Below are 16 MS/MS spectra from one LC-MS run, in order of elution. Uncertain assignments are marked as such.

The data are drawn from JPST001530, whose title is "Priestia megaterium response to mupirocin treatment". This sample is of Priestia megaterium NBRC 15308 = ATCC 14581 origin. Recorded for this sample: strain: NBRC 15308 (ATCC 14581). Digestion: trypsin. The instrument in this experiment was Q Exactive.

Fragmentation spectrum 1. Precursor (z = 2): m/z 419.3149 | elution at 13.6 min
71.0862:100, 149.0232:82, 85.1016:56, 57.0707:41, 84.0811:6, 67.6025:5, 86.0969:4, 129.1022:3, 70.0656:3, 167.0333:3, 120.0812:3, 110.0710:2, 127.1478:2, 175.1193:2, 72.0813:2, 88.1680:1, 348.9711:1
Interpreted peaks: nothing assigned
Sequence: unknown
Measured neutral mass: 836.615 Da

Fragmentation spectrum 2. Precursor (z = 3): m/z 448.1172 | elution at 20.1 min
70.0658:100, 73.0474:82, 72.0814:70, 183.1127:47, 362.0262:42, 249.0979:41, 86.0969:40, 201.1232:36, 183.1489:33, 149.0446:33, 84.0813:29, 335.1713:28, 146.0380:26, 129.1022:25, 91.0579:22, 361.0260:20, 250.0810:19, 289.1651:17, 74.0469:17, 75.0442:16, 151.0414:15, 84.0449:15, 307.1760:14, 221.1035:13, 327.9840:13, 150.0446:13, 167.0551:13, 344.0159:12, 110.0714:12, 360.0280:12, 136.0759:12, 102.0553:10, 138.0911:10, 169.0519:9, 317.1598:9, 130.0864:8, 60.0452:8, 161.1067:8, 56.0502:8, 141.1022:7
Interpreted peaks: nothing assigned
Sequence: unidentified
Measured neutral mass: 1341.330 Da

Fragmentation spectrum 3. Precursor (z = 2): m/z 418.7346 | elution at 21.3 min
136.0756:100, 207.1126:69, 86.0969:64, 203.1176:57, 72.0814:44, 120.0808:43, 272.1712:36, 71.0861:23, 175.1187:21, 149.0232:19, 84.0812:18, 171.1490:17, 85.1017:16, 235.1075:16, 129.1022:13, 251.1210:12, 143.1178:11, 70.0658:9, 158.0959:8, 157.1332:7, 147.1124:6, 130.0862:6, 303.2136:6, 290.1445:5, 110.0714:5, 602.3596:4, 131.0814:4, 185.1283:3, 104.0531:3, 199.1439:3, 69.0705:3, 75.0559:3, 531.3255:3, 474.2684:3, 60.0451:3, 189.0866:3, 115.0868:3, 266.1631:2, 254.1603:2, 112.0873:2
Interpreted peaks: nothing assigned
Sequence: no reliable match
Measured neutral mass: 835.455 Da

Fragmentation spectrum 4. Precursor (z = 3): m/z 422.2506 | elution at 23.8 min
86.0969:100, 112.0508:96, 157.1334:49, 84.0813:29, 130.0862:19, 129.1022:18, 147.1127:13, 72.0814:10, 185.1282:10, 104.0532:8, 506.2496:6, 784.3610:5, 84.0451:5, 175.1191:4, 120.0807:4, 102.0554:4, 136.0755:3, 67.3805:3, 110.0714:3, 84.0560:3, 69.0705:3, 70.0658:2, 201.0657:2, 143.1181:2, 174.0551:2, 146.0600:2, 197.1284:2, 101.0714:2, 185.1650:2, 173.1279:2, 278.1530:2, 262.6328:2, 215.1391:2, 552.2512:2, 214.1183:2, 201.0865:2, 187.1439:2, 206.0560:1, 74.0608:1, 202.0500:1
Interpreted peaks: nothing assigned
Sequence: unknown
Measured neutral mass: 1263.730 Da

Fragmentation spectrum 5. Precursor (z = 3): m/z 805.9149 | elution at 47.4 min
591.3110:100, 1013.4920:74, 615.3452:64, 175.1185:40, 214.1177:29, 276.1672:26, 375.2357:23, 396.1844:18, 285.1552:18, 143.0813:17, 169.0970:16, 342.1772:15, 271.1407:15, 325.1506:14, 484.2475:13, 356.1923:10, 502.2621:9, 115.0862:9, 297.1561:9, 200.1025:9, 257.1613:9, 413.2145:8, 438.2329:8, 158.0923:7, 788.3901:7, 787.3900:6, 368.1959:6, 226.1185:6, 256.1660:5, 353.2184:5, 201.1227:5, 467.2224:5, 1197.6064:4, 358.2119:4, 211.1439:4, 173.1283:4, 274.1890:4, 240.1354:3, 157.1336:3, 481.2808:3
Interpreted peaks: nothing assigned
Sequence: no confident match
Measured neutral mass: 2414.723 Da

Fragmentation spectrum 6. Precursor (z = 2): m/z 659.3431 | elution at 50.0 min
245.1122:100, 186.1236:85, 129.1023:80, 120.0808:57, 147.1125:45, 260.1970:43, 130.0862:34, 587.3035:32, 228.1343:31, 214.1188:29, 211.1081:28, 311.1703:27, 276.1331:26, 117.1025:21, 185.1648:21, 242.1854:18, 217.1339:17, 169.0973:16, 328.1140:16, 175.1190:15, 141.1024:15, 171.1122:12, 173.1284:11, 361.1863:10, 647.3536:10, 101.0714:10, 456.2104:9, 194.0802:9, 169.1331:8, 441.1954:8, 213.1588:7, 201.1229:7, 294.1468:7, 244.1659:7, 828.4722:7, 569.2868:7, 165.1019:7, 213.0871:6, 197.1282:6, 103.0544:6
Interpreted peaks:
147.1125,y1
647.3536,y6
228.1343,b2
129.1023,y1-H2O
130.0862,y1-NH3
201.1229,y2-NH3
211.1081,b2-NH3
311.1703,b3-H2O
101.0714,Q immonium
Sequence: VQTVQDAMNLAK
Estimated confidence: 0.60
Measured neutral mass: 1316.672 Da

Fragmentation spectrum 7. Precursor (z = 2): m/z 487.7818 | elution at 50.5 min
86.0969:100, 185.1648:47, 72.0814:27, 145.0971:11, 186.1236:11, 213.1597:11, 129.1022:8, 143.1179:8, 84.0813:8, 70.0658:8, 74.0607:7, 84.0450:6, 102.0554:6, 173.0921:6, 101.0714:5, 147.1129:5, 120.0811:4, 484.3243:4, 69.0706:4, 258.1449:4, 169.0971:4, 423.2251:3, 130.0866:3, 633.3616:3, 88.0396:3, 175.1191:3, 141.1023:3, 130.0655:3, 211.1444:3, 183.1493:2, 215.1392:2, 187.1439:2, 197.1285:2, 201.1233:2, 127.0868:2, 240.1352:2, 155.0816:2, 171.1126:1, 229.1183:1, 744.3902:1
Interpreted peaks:
147.1129,y1
423.2251,y3
633.3616,y5
213.1597,b2
129.1022,y1-H2O
130.0866,y1-NH3
258.1449,y2-H2O
744.3902,y6-H2O
185.1648,a2
183.1493,internal PL-CO
201.1233,internal VE-CO
211.1444,internal PL
229.1183,internal VE
70.0658,P immonium
72.0814,V immonium
84.0450,E-H2O immonium
84.0813,K-NH3 immonium
86.0969,L/I immonium
102.0554,E immonium
120.0811,F immonium
Sequence: IVEPLFEK
Estimated confidence: 0.50
Measured neutral mass: 973.549 Da

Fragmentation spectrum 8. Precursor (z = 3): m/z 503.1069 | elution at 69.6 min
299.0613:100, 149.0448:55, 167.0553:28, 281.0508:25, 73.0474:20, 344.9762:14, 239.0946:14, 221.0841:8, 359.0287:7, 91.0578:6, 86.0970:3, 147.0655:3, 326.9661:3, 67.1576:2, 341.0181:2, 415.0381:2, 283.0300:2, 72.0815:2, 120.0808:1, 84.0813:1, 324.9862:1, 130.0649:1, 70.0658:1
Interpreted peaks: nothing assigned
Sequence: no peptide assigned
Measured neutral mass: 1506.299 Da

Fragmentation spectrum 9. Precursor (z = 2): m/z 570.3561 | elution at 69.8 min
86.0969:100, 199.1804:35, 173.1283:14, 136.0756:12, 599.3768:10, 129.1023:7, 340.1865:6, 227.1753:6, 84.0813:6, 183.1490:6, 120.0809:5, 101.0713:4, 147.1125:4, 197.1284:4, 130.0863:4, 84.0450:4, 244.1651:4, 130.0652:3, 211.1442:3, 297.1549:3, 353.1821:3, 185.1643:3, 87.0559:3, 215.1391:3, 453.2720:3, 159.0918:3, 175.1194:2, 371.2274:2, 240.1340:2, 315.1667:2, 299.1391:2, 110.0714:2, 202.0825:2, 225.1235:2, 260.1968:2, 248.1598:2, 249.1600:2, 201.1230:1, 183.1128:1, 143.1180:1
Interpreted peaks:
147.1125,y1
260.1968,y2
599.3768,y5
227.1753,b2
129.1023,y1-H2O
130.0863,y1-NH3
371.2274,y3-H2O
199.1804,a2
173.1283,internal SI-CO
183.1128,internal SI-H2O
183.1490,internal IP-CO
201.1230,internal SI
202.0825,internal NS
211.1442,internal IP
297.1549,internal INS-H2O
315.1667,internal INS
340.1865,internal PIE
453.2720,internal IPIE
84.0450,E-H2O immonium
84.0813,K-NH3 immonium
86.0969,L/I immonium
87.0559,N immonium
Sequence: IINSIPIELK
Estimated confidence: 0.35
Measured neutral mass: 1138.698 Da

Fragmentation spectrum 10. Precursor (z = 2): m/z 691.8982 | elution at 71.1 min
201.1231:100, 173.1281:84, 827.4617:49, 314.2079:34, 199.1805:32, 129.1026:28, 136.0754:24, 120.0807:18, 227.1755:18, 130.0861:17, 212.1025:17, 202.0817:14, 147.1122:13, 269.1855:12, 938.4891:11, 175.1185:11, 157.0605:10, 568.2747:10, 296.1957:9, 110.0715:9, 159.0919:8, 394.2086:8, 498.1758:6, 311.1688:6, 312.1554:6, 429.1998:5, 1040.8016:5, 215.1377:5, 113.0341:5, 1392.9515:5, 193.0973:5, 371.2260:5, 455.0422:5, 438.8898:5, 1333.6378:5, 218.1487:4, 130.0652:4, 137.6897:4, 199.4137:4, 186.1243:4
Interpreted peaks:
147.1122,y1
827.4617,y7
201.1231,b2
314.2079,b3
129.1026,y1-H2O
130.0861,y1-NH3
371.2260,y3-NH3
938.4891,y8-H2O
296.1957,b3-H2O
173.1281,a2
199.1805,internal LL-CO
212.1025,internal PN
227.1755,internal LL
311.1688,internal PNV
568.2747,internal PNVEQ
Sequence: SLLLEPNVEQIK
Estimated confidence: 0.85
Mods: none | Elemental formula: C62H107N15O20 | Protein: Phosphoribosylformylglycinamidine synthase subunit PurL (purL, A0A0B6APX6) | Measured neutral mass: 1381.782 Da

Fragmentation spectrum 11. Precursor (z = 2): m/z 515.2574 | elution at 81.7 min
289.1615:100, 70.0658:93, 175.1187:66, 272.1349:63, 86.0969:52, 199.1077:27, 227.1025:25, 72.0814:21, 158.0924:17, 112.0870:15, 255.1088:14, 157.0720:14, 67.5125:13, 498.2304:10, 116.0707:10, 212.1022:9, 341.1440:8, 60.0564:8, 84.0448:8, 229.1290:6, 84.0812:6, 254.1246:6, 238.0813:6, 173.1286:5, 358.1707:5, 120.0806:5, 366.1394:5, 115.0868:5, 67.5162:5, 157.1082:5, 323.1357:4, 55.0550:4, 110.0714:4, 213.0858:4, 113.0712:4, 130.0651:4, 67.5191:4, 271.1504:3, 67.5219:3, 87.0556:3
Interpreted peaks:
175.1187,y1
272.1349,b2
498.2304,b4
157.1082,y1-H2O
158.0924,y1-NH3
254.1246,b2-H2O
255.1088,b2-NH3
199.1077,internal PE-CO
227.1025,internal PE
358.1707,internal TQQ
70.0658,P immonium
84.0448,E-H2O immonium
112.0870,R-NH3 immonium
Sequence: DRPETQQR
Estimated confidence: 0.25
Measured neutral mass: 1028.500 Da

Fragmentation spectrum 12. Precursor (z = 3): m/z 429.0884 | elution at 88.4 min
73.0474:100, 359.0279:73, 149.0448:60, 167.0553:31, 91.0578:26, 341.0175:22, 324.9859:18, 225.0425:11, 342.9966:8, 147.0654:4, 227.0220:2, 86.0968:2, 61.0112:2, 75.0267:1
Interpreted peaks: nothing assigned
Sequence: unidentified
Measured neutral mass: 1284.243 Da

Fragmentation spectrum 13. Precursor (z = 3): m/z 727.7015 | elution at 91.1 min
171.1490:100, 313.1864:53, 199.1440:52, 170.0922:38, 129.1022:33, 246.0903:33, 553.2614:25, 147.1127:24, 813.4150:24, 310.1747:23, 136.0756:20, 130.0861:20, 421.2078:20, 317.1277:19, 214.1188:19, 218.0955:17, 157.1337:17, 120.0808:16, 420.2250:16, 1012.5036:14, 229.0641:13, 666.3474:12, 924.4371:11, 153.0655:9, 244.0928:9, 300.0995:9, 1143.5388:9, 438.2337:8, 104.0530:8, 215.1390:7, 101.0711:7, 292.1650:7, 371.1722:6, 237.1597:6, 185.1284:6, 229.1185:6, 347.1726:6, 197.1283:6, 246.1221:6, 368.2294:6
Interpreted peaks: nothing assigned
Sequence: unidentified
Measured neutral mass: 2180.083 Da

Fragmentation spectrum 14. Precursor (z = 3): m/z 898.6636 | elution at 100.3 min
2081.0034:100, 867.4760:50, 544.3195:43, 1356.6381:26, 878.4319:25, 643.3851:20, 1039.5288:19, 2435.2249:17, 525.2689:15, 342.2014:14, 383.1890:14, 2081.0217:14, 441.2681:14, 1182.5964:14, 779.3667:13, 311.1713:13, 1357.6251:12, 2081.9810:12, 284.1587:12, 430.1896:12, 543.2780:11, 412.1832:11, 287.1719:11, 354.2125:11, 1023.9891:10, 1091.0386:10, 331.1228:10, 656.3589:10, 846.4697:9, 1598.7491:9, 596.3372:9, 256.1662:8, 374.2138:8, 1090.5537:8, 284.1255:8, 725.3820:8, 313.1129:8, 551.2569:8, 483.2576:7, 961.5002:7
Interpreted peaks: nothing assigned
Sequence: no peptide assigned
Measured neutral mass: 2692.969 Da

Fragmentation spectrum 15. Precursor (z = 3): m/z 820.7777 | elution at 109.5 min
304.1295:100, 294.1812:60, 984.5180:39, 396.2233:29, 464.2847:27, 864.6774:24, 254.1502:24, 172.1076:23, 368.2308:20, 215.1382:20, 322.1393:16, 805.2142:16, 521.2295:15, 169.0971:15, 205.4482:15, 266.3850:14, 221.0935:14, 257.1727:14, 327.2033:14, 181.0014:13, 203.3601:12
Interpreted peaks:
294.1812,y2
464.2847,y4
984.5180,y9
322.1393,b3
304.1295,b3-H2O
215.1382,internal IT
221.0935,internal GY
254.1502,internal PGV
396.2233,internal PGVAA
Sequence: GTYITPGVAALLATFGYSNVAVFK
Estimated confidence: 0.60
Measured neutral mass: 2459.311 Da

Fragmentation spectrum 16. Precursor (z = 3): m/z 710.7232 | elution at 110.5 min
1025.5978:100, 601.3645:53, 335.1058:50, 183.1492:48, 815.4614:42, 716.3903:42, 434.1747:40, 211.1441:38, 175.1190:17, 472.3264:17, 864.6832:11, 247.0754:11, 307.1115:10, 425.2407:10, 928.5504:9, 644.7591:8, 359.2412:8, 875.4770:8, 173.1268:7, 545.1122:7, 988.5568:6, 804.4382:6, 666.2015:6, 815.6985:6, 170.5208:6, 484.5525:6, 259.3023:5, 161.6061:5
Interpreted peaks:
175.1190,y1
359.2412,y3
472.3264,y4
601.3645,y5
716.3903,y6
815.4614,y7
928.5504,y8
1025.5978,y9
183.1492,internal IP-CO
211.1441,internal IP
247.0754,internal DM
425.2407,internal PLVD
Sequence: FSIEGVDMLIPLVDELIAR
Estimated confidence: 0.90
Mods: none | Elemental formula: C97H160N22O29S | Protein: 2-oxoglutarate dehydrogenase E1 component (sucA, A0A0B6AC52) | Measured neutral mass: 2129.148 Da